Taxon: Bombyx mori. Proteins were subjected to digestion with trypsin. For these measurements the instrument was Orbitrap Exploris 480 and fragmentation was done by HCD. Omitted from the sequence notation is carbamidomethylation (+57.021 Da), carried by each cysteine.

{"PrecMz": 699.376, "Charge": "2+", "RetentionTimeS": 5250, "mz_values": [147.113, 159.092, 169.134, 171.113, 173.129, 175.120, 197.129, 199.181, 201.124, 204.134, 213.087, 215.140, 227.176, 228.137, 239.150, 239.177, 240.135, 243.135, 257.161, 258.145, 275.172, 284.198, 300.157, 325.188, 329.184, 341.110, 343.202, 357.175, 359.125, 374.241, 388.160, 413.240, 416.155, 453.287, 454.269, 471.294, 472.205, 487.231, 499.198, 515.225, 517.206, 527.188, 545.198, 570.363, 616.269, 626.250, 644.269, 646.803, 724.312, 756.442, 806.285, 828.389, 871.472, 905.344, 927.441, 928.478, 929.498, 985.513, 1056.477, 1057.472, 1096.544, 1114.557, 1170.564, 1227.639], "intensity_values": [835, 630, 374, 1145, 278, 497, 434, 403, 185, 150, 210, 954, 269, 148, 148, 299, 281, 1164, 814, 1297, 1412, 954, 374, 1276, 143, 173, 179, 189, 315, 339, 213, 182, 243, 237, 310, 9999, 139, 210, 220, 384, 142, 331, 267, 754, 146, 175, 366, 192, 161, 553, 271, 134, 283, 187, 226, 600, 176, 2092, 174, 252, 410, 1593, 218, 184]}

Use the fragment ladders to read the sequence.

The uncharged mass of the precursor at m/z 699.376 (2+) is 1396.737 Da.

For the y series, read from the C-terminus and start from water plus a proton (19.018):
y1 147.113: +128.095 = K
y2 275.172: +128.059 = Q
y3 374.241: +99.069 = V
y4 471.294: +97.053 = P
y5 570.363: +99.069 = V
y6 756.442: +186.079 = W
y7 871.472: +115.030 = D
y? 985.513: +114.041 = tentatively N, or G + G
y? 1114.557: +129.044 = E
y? 1227.639: +113.082 = L/I
Mass difference, last y ion to MH+: 170.11 = perhaps A + V, or G + L/I (order unknown)

From the N-terminus, the b series, with one proton (1.007) as its origin:
b2 171.113: +170.106 = perhaps A + V, or G + L/I (order unknown)
b3 284.198: +113.085 = L/I
b4 413.240: +129.042 = E
b? 828.389: +415.149 = an open gap

What the steps support is {170.106}LE{114.041}DWVPVQK; they leave the rest open. L is written for L/I.

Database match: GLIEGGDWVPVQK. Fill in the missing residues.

170.106 = GL (calculated 170.106)
114.041 = GG (calculated 114.043)
Peptide mass: 1396.735 Da (calculated).

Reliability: 99%
Marked peaks: 471.294: y_4, 985.513: y_9, 1114.557: y_10, 275.172: y_2, 258.145: y_2-17, 325.188: internal-PVQ, 243.135: internal-IE, 171.113: b_2, 215.140: internal-IE-28, 284.198: b_3, 147.113: y_1, 257.161: y_2-18, 570.363: y_5, 159.092: imm W, 756.442: y_6, 197.129: internal-VP, 1096.544: y_10-18, 199.181: internal-LI-28, 169.134: internal-VP-28, 300.157: internal-IEG, 374.241: y_3, 454.269: y_4-17, 871.472: y_7, 227.176: internal-LI, 416.155: internal-GGDW, 453.287: y_4-18, 357.175: internal-IEGG, 1227.639: y_11, 413.240: b_4, 228.137: internal-VQ, 828.389: b_8